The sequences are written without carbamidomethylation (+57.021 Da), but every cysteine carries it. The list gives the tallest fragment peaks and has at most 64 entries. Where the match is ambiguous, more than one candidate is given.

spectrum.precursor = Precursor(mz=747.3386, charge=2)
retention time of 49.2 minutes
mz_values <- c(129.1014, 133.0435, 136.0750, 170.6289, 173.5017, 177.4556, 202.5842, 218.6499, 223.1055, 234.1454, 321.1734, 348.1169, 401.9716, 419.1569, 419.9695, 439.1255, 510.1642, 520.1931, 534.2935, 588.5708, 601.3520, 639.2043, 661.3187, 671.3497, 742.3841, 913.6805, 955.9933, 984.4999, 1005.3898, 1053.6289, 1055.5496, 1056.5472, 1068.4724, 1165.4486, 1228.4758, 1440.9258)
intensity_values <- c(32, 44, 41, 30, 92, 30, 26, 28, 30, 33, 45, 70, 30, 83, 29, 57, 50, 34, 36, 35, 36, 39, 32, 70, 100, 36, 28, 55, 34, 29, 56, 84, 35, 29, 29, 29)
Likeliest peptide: [+27.9949]-SYCAEIAHNVSSK
How sure: good
Alternative assignments: -
Chemical formula: C62H96N18O23S; Calculated monoisotopic mass: 1492.6616 Da; Precursor error: +0.7 ppm; Backbone bonds with an ion: 8 of 12; Organism: Mus musculus; Measured neutral mass: 1492.663 Da
Fragment matches:
- y2+, 234.1454
- y3+, 321.1734
- y5+, 534.2935
- y6+, 671.3497
- y7+, 742.3841
- y9+, 984.4999
- y10+, 1055.5496
- b3+, 439.1255
- b4+, 510.1642
- b5+, 639.2043
- y1-H2O+, 129.1014
- immonium C(cam), 133.0435
- immonium Y, 136.0750

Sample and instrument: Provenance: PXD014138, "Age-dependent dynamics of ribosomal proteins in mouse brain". The sample originates from Mus musculus. The sample: strain: CD-1 IGS. For digestion, trypsin was used. Analysis was carried out on Orbitrap Fusion.